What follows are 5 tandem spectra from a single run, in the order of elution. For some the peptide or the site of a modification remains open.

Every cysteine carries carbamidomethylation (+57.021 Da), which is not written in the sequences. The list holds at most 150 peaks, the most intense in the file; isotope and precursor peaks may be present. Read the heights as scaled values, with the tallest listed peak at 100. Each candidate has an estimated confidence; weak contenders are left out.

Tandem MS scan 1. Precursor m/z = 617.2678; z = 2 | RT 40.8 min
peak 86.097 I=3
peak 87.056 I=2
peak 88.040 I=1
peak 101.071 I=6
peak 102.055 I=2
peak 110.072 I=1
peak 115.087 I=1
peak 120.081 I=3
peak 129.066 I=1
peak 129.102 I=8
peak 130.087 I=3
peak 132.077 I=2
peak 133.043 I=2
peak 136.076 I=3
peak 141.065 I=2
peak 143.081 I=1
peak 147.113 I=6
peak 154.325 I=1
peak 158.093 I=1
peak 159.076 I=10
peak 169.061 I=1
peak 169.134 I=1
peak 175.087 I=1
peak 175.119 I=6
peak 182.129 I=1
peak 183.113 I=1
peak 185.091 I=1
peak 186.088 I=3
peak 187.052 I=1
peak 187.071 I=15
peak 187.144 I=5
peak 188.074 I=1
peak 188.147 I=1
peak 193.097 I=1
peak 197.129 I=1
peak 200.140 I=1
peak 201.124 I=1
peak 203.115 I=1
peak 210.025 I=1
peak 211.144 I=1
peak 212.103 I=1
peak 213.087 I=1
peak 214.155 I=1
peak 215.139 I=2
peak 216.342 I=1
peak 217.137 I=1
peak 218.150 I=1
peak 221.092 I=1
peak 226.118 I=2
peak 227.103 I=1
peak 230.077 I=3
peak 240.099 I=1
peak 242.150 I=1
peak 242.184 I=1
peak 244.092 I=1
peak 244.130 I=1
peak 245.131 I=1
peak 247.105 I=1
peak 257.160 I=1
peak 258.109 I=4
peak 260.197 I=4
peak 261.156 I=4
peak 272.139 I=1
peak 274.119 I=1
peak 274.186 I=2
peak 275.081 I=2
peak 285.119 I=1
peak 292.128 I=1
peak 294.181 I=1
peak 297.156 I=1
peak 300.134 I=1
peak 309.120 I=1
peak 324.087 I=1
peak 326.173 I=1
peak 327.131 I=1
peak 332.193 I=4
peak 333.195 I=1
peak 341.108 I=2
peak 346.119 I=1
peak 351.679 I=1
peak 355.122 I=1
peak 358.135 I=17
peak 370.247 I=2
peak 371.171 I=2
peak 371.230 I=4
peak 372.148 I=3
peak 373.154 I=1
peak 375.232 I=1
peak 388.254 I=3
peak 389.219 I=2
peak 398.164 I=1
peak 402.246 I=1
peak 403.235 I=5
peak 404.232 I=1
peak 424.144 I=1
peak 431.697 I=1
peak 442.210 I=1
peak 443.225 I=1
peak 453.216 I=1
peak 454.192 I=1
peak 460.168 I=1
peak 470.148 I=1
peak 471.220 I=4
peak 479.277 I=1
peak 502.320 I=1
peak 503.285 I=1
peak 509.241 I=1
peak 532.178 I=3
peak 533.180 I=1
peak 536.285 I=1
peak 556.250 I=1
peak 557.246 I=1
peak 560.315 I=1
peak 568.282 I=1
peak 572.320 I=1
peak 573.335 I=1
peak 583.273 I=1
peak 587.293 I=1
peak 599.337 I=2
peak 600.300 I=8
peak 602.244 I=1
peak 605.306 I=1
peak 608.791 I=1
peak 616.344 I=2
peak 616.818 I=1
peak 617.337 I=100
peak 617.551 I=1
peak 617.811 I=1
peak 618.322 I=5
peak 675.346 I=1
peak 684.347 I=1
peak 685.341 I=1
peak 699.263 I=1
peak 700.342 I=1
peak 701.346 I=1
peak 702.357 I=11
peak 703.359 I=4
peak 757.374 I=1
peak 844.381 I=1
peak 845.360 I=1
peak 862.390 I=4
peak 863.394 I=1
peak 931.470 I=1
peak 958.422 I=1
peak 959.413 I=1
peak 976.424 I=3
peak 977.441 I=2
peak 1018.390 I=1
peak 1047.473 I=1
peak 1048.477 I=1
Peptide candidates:
1) DAANCPW(+15.99)AANK	0.75
Observed mass: 1232.521 Da
Peak labels: immonium N at 87.056, a1 at 88.040, y1-H2O at 129.102, y1-NH3 at 130.087, immonium C(cam) at 133.043, y1 at 147.113, a2 at 159.076, b2-H2O at 169.061, b2 at 187.071, b2 13C at 188.074, b3-H2O at 240.099, y2-NH3 at 244.130, b3 at 258.109, y2 at 261.156, y3 at 332.193, y3 13C at 333.195, internal ANC at 346.119, y6(2+) at 351.679, b4-NH3 at 355.122, internal PW(+15.99)A at 371.171, b4 at 372.148, b4 13C at 373.154, y4 at 403.235, y7(2+) at 431.697, internal PW(+15.99)AA at 442.210, internal CPW(+15.99) at 460.168, b5 at 532.178, b5 13C at 533.180, internal PW(+15.99)AAN at 556.250, y5 at 605.306, y6 at 702.357, y6 13C at 703.359, y7-NH3 at 845.360, y7 at 862.390, y7 13C at 863.394, y8-NH3 at 959.413, y8 at 976.424, y9 at 1047.473, y9 13C at 1048.477

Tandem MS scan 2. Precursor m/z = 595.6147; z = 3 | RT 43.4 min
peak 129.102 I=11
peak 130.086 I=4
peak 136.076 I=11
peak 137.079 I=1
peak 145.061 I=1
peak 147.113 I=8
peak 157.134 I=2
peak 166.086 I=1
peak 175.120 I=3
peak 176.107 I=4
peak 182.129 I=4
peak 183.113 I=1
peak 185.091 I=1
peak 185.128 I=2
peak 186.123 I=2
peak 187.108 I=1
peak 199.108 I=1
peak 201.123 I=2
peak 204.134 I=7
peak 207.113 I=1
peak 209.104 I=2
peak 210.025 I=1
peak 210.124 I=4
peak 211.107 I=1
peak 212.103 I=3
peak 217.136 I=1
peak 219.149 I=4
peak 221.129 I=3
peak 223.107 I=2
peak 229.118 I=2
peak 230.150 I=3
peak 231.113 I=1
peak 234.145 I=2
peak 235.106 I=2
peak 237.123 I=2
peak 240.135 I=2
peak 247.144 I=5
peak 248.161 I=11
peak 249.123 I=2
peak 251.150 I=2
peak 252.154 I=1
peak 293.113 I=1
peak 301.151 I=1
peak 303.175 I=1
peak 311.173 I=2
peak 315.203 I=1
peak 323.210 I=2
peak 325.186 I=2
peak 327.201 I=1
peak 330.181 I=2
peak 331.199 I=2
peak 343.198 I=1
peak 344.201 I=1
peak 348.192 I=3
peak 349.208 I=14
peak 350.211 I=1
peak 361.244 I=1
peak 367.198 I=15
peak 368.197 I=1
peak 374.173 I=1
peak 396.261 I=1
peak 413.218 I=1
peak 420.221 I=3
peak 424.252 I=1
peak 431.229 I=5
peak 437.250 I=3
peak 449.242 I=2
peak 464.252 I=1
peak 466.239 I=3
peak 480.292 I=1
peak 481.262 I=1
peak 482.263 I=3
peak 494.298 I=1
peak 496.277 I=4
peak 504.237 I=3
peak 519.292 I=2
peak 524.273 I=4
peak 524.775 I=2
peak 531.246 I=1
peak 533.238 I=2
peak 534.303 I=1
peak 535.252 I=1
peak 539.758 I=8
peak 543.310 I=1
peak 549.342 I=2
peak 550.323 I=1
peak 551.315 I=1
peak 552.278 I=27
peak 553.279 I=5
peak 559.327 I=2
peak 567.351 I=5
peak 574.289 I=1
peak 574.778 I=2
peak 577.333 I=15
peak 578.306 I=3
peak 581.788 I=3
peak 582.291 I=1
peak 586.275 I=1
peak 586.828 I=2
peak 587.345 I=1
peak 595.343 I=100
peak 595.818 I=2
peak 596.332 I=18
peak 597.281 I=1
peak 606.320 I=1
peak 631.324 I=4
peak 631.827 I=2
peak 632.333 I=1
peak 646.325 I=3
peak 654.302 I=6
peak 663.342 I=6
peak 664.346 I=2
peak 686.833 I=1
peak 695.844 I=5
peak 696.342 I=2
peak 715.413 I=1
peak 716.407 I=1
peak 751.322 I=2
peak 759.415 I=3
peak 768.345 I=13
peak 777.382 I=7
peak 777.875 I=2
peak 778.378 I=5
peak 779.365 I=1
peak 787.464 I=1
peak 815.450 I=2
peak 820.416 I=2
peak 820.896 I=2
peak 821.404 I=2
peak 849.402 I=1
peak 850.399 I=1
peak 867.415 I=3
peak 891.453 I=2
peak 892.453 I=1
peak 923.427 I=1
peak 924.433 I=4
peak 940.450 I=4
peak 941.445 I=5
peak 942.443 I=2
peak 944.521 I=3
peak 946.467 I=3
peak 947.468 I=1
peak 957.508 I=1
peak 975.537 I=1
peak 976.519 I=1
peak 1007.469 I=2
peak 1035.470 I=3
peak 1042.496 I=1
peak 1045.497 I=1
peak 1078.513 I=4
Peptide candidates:
1) SGSYEVN(+0.98)DRAEQTLSK	0.85
Elemental formula: C73H117N21O31 | Mass error: -0.1 ppm | Bond coverage: 9 of 15 | Observed mass: 1783.822 Da | Order not shown by the fragments: D8-L14
Peak labels: y1-H2O at 129.102, y1-NH3 at 130.086, immonium Y at 136.076, immonium Y 13C at 137.079, b2 at 145.061, y1 at 147.113, y2 at 234.145, y9(2+) at 524.273, y9(2+) 13C at 524.775, y10(2+) at 581.788, y10(2+) 13C at 582.291, y11(2+) at 631.324, y11(2+) 13C at 631.827, y11(2+) 13C2 at 632.333, y12-H2O(2+) at 686.833, y12(2+) at 695.844, y12(2+) 13C at 696.342, y13(2+) at 777.382, y14(2+) at 820.896, y14(2+) 13C at 821.404, y15(2+) at 849.402

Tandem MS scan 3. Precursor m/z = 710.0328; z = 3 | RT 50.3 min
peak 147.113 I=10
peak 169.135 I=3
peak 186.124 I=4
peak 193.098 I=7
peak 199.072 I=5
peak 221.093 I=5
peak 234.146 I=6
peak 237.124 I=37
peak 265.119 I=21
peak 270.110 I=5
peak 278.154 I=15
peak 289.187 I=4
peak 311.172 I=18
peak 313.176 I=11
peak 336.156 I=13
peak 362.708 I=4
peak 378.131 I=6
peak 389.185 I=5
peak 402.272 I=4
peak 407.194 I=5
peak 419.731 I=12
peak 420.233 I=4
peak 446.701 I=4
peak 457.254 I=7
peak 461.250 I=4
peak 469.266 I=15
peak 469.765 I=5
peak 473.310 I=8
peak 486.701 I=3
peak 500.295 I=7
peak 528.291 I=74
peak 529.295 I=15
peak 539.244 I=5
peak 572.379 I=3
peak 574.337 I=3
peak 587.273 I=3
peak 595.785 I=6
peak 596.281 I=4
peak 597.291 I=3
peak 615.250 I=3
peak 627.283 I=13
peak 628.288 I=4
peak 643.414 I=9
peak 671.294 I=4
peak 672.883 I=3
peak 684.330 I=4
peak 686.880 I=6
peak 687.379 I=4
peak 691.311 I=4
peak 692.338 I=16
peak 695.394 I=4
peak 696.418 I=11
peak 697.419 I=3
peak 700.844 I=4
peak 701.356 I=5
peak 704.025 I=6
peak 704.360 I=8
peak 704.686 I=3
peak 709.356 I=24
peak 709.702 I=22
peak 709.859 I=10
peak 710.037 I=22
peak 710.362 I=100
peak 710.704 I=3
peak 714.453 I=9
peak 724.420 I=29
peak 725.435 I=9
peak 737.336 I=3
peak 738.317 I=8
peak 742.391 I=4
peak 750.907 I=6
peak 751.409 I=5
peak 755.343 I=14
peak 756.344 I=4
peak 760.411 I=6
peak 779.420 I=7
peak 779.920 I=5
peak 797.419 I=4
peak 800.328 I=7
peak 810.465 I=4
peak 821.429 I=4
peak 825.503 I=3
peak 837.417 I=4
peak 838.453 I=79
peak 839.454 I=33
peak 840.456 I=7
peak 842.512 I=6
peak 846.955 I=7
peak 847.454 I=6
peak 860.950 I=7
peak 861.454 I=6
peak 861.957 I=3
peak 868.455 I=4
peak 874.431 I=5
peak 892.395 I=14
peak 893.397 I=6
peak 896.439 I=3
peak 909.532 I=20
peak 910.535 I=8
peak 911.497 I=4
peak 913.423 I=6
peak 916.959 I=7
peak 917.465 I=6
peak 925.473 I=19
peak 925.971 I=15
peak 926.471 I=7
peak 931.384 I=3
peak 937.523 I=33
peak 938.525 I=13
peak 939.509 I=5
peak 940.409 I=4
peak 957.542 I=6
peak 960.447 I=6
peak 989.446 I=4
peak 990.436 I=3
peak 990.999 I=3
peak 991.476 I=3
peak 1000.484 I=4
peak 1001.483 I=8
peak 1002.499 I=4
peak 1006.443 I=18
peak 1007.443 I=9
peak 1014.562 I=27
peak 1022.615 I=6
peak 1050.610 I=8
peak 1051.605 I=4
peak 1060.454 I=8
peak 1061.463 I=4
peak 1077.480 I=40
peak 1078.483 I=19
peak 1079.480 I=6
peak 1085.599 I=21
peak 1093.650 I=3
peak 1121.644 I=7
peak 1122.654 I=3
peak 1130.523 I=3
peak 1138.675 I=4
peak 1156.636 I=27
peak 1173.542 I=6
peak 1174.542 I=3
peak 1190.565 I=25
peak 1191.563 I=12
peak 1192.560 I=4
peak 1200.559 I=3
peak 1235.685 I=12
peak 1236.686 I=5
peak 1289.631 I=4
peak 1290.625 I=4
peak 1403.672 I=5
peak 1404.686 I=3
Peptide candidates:
1) RNSVAPVNVIANHQGYEMK with an M+1 precursor	0.99
Elemental formula: C91H147N29O28S | Bond coverage: 15 of 18 | Observed mass: 2127.077 Da (M+1 peak) | Order not shown by the fragments: R1-V4
Peak labels: y1 at 147.113, internal GY-CO at 193.098, internal GY at 221.093, y2 at 278.154, internal PVN at 311.172, b6(2+) at 313.176, b7(2+) at 362.708, y3-H2O at 389.185, y3 at 407.194, b8(2+) at 419.731, b8(2+) 13C at 420.233, y7(2+) at 446.701, b4 at 457.254, b9(2+) at 469.266, b9(2+) 13C at 469.765, a5 at 500.295, b5 at 528.291, b5 13C at 529.295, y9(2+) at 539.244, y10-NH3(2+) at 587.273, y10(2+) at 595.785, y10(2+) 13C at 596.281, y5 at 627.283, y5 13C at 628.288, b13(2+) at 686.880, b13(2+) 13C at 687.379, a7 at 696.418, a7 13C at 697.419, precursor-NH3(3+) at 704.025, precursor-NH3(3+) 13C at 704.360, precursor(3+) at 709.702, precursor(3+) 13C at 710.037, b7 at 724.420, y6-H2O at 737.336, y6-NH3 at 738.317, b14-NH3(2+) at 742.391, b14(2+) at 750.907, b14(2+) 13C at 751.409, y6 at 755.343, y6 13C at 756.344, b15(2+) at 779.420, b15(2+) 13C at 779.920, a8 at 810.465, b8-NH3 at 821.429, b8 at 838.453, b8 13C at 839.454, b8 13C2 at 840.456, b16(2+) at 860.950, b16(2+) 13C at 861.454, b16(2+) 13C2 at 861.957, y7 at 892.395, y7 13C at 893.397, a9 at 909.532, a9 13C at 910.535, b17-NH3(2+) at 916.959, b17-NH3(2+) 13C at 917.465, b17(2+) at 925.473, b17(2+) 13C at 925.971, b17(2+) 13C2 at 926.471, b9 at 937.523, b9 13C at 938.525, b18(2+) at 990.999, y8 at 1006.443, y8 13C at 1007.443, a10 at 1022.615, b10 at 1050.610, b10 13C at 1051.605, y9-NH3 at 1060.454, y9-NH3 13C at 1061.463, y9 at 1077.480, y9 13C at 1078.483, y9 13C2 at 1079.480, a11 at 1093.650, b11 at 1121.644, b11 13C at 1122.654, y10-NH3 at 1173.542, y10-NH3 13C at 1174.542, y10 at 1190.565, y10 13C at 1191.563, y10 13C2 at 1192.560, b12 at 1235.685, b12 13C at 1236.686, y11 at 1289.631, y11 13C at 1290.625, y12 at 1403.672, y12 13C at 1404.686

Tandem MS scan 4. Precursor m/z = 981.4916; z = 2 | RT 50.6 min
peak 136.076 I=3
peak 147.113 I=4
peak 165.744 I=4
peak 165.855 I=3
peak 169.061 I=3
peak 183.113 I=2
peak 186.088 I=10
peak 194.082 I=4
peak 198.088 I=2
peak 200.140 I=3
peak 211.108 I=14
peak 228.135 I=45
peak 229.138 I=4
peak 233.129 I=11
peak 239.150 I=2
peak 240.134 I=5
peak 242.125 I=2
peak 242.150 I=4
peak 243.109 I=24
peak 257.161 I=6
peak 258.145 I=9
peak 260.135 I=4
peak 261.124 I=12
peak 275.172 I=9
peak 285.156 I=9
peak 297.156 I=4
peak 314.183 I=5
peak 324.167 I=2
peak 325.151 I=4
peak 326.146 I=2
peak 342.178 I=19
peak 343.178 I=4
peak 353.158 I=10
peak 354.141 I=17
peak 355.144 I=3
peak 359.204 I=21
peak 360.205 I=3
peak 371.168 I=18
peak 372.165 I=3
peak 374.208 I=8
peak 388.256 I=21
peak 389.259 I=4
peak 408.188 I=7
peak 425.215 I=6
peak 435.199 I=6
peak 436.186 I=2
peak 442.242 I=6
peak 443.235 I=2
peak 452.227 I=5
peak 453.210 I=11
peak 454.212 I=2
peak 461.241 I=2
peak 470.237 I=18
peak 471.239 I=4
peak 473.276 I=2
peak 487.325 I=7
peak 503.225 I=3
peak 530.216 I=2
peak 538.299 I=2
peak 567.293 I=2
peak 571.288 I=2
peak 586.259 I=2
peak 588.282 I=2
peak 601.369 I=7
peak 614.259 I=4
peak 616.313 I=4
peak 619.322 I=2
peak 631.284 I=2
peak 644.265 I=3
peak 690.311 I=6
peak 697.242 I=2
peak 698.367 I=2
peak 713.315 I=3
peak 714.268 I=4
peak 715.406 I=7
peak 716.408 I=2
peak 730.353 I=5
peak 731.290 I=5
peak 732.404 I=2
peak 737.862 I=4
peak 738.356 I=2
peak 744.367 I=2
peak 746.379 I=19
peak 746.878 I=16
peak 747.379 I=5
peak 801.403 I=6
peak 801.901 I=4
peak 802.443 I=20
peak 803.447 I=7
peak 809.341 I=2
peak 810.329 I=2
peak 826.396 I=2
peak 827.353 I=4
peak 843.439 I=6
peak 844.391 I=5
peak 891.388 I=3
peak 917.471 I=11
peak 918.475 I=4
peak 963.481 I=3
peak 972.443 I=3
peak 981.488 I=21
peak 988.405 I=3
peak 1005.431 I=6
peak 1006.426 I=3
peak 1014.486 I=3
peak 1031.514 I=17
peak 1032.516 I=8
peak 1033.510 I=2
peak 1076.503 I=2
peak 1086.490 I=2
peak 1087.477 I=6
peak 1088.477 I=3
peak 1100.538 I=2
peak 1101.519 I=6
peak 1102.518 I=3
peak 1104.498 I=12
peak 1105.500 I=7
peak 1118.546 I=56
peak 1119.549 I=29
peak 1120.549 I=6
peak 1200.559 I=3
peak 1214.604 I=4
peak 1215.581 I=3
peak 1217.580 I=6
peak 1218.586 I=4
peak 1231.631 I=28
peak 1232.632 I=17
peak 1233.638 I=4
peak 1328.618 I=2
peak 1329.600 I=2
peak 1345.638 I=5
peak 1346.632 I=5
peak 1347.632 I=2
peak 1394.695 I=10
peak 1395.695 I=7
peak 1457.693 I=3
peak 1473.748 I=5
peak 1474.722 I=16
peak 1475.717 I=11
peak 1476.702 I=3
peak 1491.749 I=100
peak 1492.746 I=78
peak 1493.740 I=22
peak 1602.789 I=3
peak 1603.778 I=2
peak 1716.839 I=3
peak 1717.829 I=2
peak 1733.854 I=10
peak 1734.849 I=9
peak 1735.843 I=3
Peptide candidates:
1) VQGGQPYLSNDSNNVLQK with an M+1 precursor	0.99
Elemental formula: C83H133N25O30 | Bond coverage: 16 of 17 | Observed mass: 1960.969 Da (M+1 peak) | Order not shown by the fragments: V1-Q2
Peak labels: immonium Y at 136.076, y1 at 147.113, internal QG at 186.088, a2 at 200.140, b2-NH3 at 211.108, b2 at 228.135, b2 13C at 229.138, internal PY-CO at 233.129, internal LQ at 242.150, internal QGG at 243.109, a3 at 257.161, y2-NH3 at 258.145, internal PY at 261.124, y2 at 275.172, b3 at 285.156, a4 at 314.183, b4-H2O at 324.167, b4-NH3 at 325.151, b4 at 342.178, b4 13C at 343.178, internal QGGQ at 371.168, internal PYL at 374.208, y3 at 388.256, y3 13C at 389.259, a5 at 442.242, b5-H2O at 452.227, b5-NH3 at 453.210, b5-NH3 13C at 454.212, internal PYLS at 461.241, b5 at 470.237, b5 13C at 471.239, y4 at 487.325, b6 at 567.293, y5 at 601.369, y11(2+) at 616.313, internal PYLSND at 690.311, y6 at 715.406, y6 13C at 716.408, b7 at 730.353, y13-NH3(2+) at 737.862, y13(2+) at 746.379, y13(2+) 13C at 746.878, y13(2+) 13C2 at 747.379, y14-H2O(2+) at 801.403, y14-H2O(2+) 13C at 801.901, y7 at 802.443, y7 13C at 803.447, b8 at 843.439, y8 at 917.471, y8 13C at 918.475, y9-NH3 at 1014.486, y9 at 1031.514, y9 13C at 1032.516, y10-H2O at 1100.538, y10-NH3 at 1101.519, y10-NH3 13C at 1102.518, y10 at 1118.546, y10 13C at 1119.549, y10 13C2 at 1120.549, y11-NH3 at 1214.604, y11 at 1231.631, y11 13C at 1232.632, y11 13C2 at 1233.638, y12 at 1394.695, y12 13C at 1395.695, y13-H2O at 1473.748, y13-NH3 at 1474.722, y13-NH3 13C at 1475.717, y13 at 1491.749, y13 13C at 1492.746, y13 13C2 at 1493.740, y14-NH3 at 1602.789, y16 at 1733.854, y16 13C at 1734.849, y16 13C2 at 1735.843

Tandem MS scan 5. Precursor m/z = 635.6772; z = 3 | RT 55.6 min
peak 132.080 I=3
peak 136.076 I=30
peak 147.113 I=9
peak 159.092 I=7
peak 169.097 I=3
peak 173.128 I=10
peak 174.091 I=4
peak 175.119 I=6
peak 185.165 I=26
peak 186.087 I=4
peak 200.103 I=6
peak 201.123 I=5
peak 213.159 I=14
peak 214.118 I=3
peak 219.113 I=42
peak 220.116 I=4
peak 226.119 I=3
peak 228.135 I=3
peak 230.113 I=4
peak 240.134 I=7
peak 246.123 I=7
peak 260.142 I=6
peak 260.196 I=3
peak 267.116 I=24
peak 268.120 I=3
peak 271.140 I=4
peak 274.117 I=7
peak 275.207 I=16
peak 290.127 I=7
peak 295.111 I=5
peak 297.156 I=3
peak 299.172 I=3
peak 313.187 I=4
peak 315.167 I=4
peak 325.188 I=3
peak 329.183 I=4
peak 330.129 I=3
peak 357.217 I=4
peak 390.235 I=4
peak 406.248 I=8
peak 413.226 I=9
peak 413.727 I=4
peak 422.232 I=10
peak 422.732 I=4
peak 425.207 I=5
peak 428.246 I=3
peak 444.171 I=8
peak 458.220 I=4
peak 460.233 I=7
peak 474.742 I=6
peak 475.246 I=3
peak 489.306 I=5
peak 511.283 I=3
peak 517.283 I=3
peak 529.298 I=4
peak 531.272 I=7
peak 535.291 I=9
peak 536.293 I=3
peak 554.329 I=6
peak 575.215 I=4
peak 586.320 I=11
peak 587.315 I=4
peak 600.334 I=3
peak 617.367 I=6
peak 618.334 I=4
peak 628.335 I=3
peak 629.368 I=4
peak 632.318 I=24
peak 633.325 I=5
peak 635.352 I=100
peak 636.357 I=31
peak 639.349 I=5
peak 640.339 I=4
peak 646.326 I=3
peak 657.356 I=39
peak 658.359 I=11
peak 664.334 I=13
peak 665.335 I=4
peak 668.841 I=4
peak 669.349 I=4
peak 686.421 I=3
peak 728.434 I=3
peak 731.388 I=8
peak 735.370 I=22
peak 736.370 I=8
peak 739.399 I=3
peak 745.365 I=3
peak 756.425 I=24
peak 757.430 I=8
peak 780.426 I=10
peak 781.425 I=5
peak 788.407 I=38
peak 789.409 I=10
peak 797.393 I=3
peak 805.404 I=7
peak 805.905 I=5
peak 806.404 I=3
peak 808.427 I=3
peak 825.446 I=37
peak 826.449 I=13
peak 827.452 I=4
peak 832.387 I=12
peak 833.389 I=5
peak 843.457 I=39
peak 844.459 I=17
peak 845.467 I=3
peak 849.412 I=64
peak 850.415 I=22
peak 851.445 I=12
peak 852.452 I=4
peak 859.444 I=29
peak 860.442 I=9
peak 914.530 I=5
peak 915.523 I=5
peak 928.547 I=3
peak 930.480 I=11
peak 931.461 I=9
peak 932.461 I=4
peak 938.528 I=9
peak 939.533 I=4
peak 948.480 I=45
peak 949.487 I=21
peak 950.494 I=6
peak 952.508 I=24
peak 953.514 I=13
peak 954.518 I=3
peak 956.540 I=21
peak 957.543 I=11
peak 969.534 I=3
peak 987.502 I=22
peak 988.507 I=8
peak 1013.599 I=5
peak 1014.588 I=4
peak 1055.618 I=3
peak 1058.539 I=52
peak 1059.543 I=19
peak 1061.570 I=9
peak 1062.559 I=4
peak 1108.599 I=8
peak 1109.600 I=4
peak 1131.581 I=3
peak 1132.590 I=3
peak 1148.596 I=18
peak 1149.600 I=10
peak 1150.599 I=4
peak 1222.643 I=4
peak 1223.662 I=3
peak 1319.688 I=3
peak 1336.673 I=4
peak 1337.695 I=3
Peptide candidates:
1) KADLTGAVSIVNAEEMKK with an M+1 precursor	0.99
Elemental formula: C81H142N22O28S | Bond coverage: 15 of 17 | Observed mass: 1904.010 Da (M+1 peak) | Order not shown by the fragments: K1-D3
Peak labels: y1 at 147.113, internal SI-CO at 173.128, internal IV-CO at 185.165, internal NA at 186.087, internal SI at 201.123, internal IV at 213.159, internal VN at 214.118, internal GAV at 228.135, internal TGA at 230.113, internal MK at 260.142, y2 at 275.207, b3-H2O at 297.156, b3 at 315.167, b7(2+) at 329.183, internal AEE at 330.129, y3 at 406.248, b9-H2O(2+) at 413.226, b9-H2O(2+) 13C at 413.727, b9(2+) at 422.232, b9(2+) 13C at 422.732, y7(2+) at 425.207, b4 at 428.246, internal NAEE at 444.171, y8(2+) at 474.742, y8(2+) 13C at 475.246, b5-H2O at 511.283, y4-H2O at 517.283, b5 at 529.298, y4 at 535.291, y4 13C at 536.293, b6 at 586.320, b7-H2O at 639.349, y5-H2O at 646.326, b7 at 657.356, b7 13C at 658.359, y5 at 664.334, y5 13C at 665.335, a8 at 728.434, y6 at 735.370, y6 13C at 736.370, b8-NH3 at 739.399, b8 at 756.425, b8 13C at 757.430, b9-H2O at 825.446, b9-H2O 13C at 826.449, b9-H2O 13C2 at 827.452, y7-NH3 at 832.387, y7-NH3 13C at 833.389, b9 at 843.457, b9 13C at 844.459, b9 13C2 at 845.467, y7 at 849.412, y7 13C at 850.415, a10 at 928.547, y8-NH3 at 931.461, y8-NH3 13C at 932.461, b10-H2O at 938.528, b10-H2O 13C at 939.533, y8 at 948.480, y8 13C at 949.487, y8 13C2 at 950.494, precursor(2+) at 952.508, b10 at 956.540, b10 13C at 957.543, b11 at 1055.618, y9 at 1061.570, y10 at 1148.596, y10 13C at 1149.600, y10 13C2 at 1150.599, b13-NH3 at 1223.662

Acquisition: The biological source of the sample is Segatella baroniae B14. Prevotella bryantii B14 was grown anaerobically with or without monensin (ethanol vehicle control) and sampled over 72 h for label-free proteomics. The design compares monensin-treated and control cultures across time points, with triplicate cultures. Sample details: strain: B14; material: cells; medium: M2-B. Proteins were proteolysed with trypsin. Tandem mass spectra were obtained on Q Exactive HF by means of HCD fragmentation.